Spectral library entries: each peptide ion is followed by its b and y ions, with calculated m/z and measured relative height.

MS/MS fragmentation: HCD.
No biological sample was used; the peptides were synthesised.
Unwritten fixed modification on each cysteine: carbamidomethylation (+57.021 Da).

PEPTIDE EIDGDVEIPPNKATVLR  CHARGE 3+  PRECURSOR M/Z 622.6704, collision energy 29
175.119 4 y1
243.134 5 b2
449.777 7 y8 2+
488.319 2 y4
498.303 100 y9 2+
554.846 10 y10 2+
559.356 2 y5
619.367 15 y11 2+
629.278 4 b6
668.901 14 y12 2+
726.414 5 y13 2+
754.925 12 y14 2+
812.439 32 y15 2+
846.446 1 b16 2+
898.547 7 y8
995.600 29 y9
1108.684 1 y10

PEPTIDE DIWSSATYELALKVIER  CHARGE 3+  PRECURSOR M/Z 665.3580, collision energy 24
175.119 1 y1
229.118 25 b2
415.198 11 b3
502.230 5 b4
516.314 2 y4
535.832 2 y9 2+
617.364 5 y10 2+
644.409 1 y5
667.888 11 y11 2+
703.406 16 y12 2+
746.922 37 y13 2+
757.493 2 y6
790.438 81 y14 2+
828.530 2 y7
883.478 100 y15 2+

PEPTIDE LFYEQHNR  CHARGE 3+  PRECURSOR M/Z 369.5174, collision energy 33
175.119 50 y1
213.614 3 y3 2+
261.160 9 b2
277.643 4 y4 2+
289.162 30 y2
342.165 19 y5 2+
423.696 51 y6 2+
426.221 56 y3
497.230 18 y7 2+
554.279 75 y4
683.322 100 y5
846.385 23 y6

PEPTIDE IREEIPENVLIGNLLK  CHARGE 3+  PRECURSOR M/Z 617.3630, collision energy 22
147.113 5 y1
260.197 4 y2
321.184 1 b5 2+
329.218 3 y6 2+
369.711 5 b6 2+
373.281 1 y3
385.760 13 y7 2+
399.235 1 b3
434.232 4 b7 2+
435.295 3 y8 2+
487.324 4 y4
491.254 46 b8 2+
528.278 4 b4
540.788 100 b9 2+
544.345 61 y5
597.330 35 b10 2+
605.364 26 y11 2+
641.362 45 b5
653.872 13 b11 2+
657.429 79 y6
682.383 2 b12 2+
739.404 2 b13 2+
770.513 81 y7
795.946 5 b14 2+
852.488 2 b15 2+
867.457 11 b7
869.582 6 y8
981.500 27 b8
983.625 4 y9
1080.568 18 b9
1112.667 1 y10
1193.652 4 b10
1209.720 1 y11

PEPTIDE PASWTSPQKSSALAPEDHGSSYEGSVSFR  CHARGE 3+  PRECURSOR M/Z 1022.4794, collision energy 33
169.097 28 b2
175.119 29 y1
256.129 49 b3
409.219 10 y3
442.208 10 b4
652.341 31 y6
656.799 41 y12 2+
714.313 13 y13 2+
781.384 16 y7
827.361 100 y15 2+
862.879 23 y16 2+
944.447 16 y8
945.953 8 b18 2+
974.463 8 b19 2+
1031.479 19 y9
1041.972 16 y20 2+
1106.019 14 y21 2+
1118.511 28 y10
1175.533 72 y11
1218.575 36 y23 2+
1228.596 11 b12
1262.091 15 y24 2+
1312.592 46 y12
1312.615 46 y25 2+
1341.680 11 b13
1412.717 23 b14
1653.714 38 y15

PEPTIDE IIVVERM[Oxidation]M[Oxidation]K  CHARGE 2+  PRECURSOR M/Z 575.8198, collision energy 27
147.113 6 y1
227.175 99 b2
294.148 5 y2
326.244 31 b3
413.202 11 y6 2+
425.312 5 b4
429.249 1 b7 2+
441.184 2 y3
462.736 92 y7 2+
519.278 40 y8 2+
554.355 3 b5
597.285 14 y4
710.456 4 b6
726.327 26 y5
825.396 51 y6
857.491 3 b7
924.464 100 y7
1004.527 4 b8
1037.548 5 y8

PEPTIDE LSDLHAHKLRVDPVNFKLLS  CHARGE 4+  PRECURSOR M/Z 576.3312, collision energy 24
106.050 19 y1
110.071 2 immonium H
201.123 18 b2
219.134 9 y2
316.150 4 b3
361.216 5 y6 2+
387.698 3 b7 2+
451.746 2 b8 2+
460.313 4 y4
462.593 100 b12 3+
494.944 15 b13 3+
508.288 2 b9 2+
527.967 26 b14 3+
565.981 14 b15 3+
566.324 15 y10 2+
579.677 4 y15 3+
586.338 3 b10 2+
607.381 9 y5
625.363 10 y16 3+
657.702 10 b17 3+
663.058 8 y17 3+
693.386 5 b12 2+
695.397 18 b18 3+
701.401 59 y18 3+
721.424 31 y6
730.411 87 y19 3+
733.092 15 b19 3+
741.912 18 b13 2+
764.964 4 y13 2+
791.447 9 b14 2+
848.468 3 b15 2+
917.545 24 y8
922.002 3 b16 2+
986.050 2 b17 2+